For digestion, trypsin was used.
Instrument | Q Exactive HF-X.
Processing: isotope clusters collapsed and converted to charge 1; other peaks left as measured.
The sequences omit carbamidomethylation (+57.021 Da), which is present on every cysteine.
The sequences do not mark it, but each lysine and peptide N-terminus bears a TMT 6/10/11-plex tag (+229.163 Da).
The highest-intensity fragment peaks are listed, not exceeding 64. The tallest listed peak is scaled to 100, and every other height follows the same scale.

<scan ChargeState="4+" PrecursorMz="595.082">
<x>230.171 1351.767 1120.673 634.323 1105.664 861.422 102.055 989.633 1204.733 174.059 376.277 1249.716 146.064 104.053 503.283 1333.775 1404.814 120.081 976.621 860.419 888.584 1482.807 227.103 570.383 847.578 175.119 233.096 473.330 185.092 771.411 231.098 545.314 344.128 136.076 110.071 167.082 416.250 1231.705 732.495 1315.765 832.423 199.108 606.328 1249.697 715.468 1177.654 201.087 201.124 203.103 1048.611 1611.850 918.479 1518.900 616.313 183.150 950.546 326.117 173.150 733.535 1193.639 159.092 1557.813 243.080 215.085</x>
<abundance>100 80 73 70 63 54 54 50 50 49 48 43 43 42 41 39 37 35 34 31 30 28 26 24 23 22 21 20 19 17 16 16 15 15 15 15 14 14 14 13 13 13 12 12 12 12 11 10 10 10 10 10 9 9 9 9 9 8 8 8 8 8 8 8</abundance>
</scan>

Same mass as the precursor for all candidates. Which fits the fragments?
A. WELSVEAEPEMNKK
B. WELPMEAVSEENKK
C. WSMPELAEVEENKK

Chosen: C (WSMPELAEVEENKK). The b and y ions that match come to 7 for A, 6 for B and 12 for C.

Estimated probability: 99%
Annotated peaks:
  230.171 whole tag
  634.323 b3+
  1105.664 y5+
  102.055 E immonium
  1204.733 y6+
  376.277 y1+
  104.053 M immonium
  503.283 b2+
  1333.775 y7+
  1404.814 y8+
  976.621 y4+
  860.419 b5+
  847.578 y3+
  416.250 b1+
  1315.765 y7-H2O+
  832.423 a5+
  606.328 a3+
  616.313 b3-H2O+
  733.535 y2+
  159.092 W immonium